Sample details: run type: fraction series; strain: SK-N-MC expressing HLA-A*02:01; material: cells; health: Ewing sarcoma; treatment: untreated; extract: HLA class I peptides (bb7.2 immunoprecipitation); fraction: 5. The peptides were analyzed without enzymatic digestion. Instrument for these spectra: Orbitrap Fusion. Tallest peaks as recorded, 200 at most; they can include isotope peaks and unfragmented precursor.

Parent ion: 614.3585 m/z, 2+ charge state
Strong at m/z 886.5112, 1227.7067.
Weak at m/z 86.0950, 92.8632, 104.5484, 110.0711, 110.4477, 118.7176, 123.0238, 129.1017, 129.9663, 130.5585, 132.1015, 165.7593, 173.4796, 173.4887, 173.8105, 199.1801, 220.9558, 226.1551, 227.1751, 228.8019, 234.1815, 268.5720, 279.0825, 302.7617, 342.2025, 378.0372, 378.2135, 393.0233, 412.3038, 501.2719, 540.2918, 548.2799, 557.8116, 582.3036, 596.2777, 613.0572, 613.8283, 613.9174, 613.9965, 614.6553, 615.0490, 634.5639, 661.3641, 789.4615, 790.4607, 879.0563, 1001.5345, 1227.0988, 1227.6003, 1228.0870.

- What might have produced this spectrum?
  LLDPKGSRQTL [0.99]

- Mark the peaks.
  132.1015,y1
661.3641,y6
789.4615,y7
886.5112,y8
1001.5345,y9
501.2719,y9++
557.8116,y10++
227.1751,b2
342.2025,b3
540.2918,b10-NH3++
199.1801,a2
1227.7067,parent
86.0950,imm. L/I
790.4607,y7 isotope

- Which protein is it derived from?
  Kinesin-like protein KIF13B (KIF13B, Q9NQT8), residues 161 to 171.

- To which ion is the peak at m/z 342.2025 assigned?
  Ion: b3. m/z: 342.2025. Corresponds to the first 3 residues (LLD), charge 1+.

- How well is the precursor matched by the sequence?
  Theory gives m/z 614.3564; the error is then +3.4 ppm.